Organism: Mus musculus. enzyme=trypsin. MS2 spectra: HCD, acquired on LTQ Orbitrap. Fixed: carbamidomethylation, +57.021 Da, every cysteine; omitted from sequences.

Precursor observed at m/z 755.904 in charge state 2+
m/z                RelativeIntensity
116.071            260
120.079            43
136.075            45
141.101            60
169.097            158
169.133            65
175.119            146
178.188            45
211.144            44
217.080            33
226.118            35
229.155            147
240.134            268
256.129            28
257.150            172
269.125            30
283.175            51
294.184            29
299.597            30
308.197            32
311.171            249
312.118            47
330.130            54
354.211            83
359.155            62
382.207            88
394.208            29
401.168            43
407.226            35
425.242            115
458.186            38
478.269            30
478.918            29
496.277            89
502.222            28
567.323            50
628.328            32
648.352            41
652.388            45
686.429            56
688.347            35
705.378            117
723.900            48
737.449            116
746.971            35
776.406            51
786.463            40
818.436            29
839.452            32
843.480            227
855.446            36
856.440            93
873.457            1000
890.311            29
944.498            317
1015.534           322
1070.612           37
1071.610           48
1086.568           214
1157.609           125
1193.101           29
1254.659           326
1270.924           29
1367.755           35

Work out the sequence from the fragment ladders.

Precursor m/z 755.904 at 2+ works out to 1509.793 Da neutral mass.

Stepping through the y ions from the C-terminus, beginning from water plus a proton (19.018):
y1 175.119: +156.101 = R
y? 648.352: +473.233 = a gap (residues unknown)
y? 705.378: +57.026 = G
y? 776.406: +71.028 = A
y? 873.457: +97.051 = P
y? 944.498: +71.041 = A
y? 1015.534: +71.036 = A
y? 1086.568: +71.034 = A
y? 1157.609: +71.041 = A
y? 1254.659: +97.050 = P
y? 1367.755: +113.096 = L/I
What is left from the last y ion to MH+: 143.05 = D with the terminal +28.03

For the b series, read from the N-terminus and start from a proton (1.007):
b2 257.150: +256.143 = possibly K + Q (order not shown)
b4 425.242: +168.092 = possibly A + P (order not shown)
b5 496.277: +71.035 = A
b6 567.323: +71.046 = A

That gives (+28.03)-DLPAAAAPAG{473.233}R; these steps do not settle the rest. L = Leu or Ile.

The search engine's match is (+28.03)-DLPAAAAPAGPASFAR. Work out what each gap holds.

PASFA accounts for the 473.233 gap (calc. 473.227).
Peptide mass: 1509.794 Da (calculated).

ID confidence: probable, 90%
Annotated peaks: 116.07 = a1, 120.08 = imm. F, 141.10 = int. PA-CO, 169.10 = int. PA, 175.12 = y1, 211.14 = int. LP, 226.12 = int. PAG, 229.16 = a2, 240.13 = int. PAA, 256.13 = int. PAS, 257.15 = b2, 311.17 = int. PAAA, 382.21 = int. PAAAA, 394.21 = int. PAGPA, 407.23 = b4-H2O, 425.24 = b4, 478.27 = b5-H2O, 496.28 = b5, 567.32 = b6, 648.35 = y6, 688.35 = y7-NH3, 705.38 = y7, 776.41 = y8, 855.45 = y9-H2O, 856.44 = y9-NH3, 873.46 = y9, 944.50 = y10, 1015.53 = y11, 1086.57 = y12, 1157.61 = y13, 1254.66 = y14, 1367.76 = y15